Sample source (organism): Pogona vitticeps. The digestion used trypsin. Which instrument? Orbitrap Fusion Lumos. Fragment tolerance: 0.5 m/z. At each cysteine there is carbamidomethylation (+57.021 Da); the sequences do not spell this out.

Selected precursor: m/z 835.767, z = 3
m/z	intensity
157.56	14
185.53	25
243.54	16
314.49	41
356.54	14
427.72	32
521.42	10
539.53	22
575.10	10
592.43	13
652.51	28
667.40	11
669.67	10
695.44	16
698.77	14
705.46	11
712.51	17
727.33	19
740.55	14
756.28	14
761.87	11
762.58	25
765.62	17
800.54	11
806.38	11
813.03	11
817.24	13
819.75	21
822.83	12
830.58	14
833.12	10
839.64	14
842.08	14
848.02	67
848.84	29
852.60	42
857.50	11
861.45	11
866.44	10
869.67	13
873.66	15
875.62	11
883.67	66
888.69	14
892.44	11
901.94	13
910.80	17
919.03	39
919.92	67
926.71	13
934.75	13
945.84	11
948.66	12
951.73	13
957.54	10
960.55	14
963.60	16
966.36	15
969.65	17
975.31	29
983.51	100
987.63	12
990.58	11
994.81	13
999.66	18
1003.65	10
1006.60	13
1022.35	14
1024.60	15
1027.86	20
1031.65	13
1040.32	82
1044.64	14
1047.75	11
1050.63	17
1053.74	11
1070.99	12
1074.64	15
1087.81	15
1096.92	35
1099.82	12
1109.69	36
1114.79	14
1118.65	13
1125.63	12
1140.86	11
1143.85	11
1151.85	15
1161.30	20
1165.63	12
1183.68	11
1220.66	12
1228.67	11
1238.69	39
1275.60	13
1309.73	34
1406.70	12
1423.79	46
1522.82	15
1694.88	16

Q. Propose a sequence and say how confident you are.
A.
1. ALELLEAAGDVNAEEKSILYSNR: 99%

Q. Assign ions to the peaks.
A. y4 = 539.53; y5 +L = 652.51; y6 +I = 765.62; y7 +S = 852.60; y9 +EK = 1109.69; y10 +E = 1238.69; y11 +A = 1309.73; y12 +N = 1423.79; y13 +V = 1522.82; y14^2+ +D = 819.75; y15 +G = 1694.88; y15^2+ = 848.02; y16^2+ +A = 883.67; y17^2+ +A = 919.03; y19^2+ +LE = 1040.32; y20^2+ +L = 1096.92; y21^2+ +E = 1161.30; b3 +ALE = 314.49; b6 +LLE = 669.67; b7 +A = 740.55; y4-H2O = 521.42; y10-H2O = 1220.66; y12^2+ or a7 = 712.51; y18^2+ or b10 = 983.51